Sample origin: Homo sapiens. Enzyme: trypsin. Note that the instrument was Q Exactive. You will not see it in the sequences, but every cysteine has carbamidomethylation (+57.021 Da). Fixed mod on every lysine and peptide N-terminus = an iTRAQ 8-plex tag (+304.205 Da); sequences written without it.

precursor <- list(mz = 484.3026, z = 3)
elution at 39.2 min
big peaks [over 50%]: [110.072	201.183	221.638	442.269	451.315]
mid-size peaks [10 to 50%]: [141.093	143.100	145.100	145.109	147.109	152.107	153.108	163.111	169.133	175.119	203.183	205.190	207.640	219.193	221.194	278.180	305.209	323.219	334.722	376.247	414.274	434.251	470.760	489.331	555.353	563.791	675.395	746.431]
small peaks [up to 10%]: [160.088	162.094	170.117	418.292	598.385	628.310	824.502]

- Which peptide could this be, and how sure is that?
  HILANFK, very strong

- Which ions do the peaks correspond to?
  110.072: imm. H | 221.638: b(1)++ | 278.180: b(2)++ | 305.209: tag ion | 334.722: b(3)++ | 414.274: a(1) | 442.269: b(1) | 451.315: y(1) | 555.353: b(2) | 598.385: y(2)